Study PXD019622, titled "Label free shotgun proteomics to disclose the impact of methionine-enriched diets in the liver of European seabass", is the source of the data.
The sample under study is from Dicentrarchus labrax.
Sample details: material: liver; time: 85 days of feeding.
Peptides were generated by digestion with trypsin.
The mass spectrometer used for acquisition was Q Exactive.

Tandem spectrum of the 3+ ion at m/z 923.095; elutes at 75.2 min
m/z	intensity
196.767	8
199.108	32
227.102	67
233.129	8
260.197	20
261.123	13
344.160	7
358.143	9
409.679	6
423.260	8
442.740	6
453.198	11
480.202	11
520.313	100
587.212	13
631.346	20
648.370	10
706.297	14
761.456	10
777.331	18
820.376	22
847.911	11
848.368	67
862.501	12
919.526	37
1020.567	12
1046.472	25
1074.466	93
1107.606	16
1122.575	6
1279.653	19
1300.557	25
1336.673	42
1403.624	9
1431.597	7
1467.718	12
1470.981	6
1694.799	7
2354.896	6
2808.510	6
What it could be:
1) YC[Carbamidomethyl]RPEAAPEPEMGGDSTGTIQPYLK, probability 0.99
Mods: carbamidomethylation on C2; Share of listed intensity explained: 90%; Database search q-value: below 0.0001; Protein match: Signal transducer and activator of transcription (stat3, A0A8C4NU05); Organism: Dicentrarchus labrax; Measured neutral mass: 2766.263 Da; Residues whose order the peaks leave open: Y1-R3, P4-E5, P8-E9, P10-E11, G14-D15, L24-K25
Peak annotations:
m/z 520.31: y4
m/z 1074.47: b9
m/z 848.37: b7
m/z 227.10: PE internal
m/z 1336.67: y13
m/z 919.53: y8
m/z 199.11: PE-CO internal
m/z 1300.56: b11
m/z 1046.47: a9
m/z 820.38: a7
m/z 631.35: y5-NH3
m/z 260.20: y2
m/z 1279.65: y12
m/z 777.33: b6
m/z 1107.61: y10
m/z 706.30: b5
m/z 587.21: PEMGGD internal
m/z 261.12: PY internal
m/z 862.50: y7
m/z 1020.57: y9
m/z 1467.72: y14
m/z 480.20: b3
m/z 453.20: PEPE internal
m/z 648.37: y5
m/z 761.46: y6
m/z 358.14: PEM internal
m/z 233.13: PY-CO internal
m/z 423.26: y3
m/z 1431.60: b12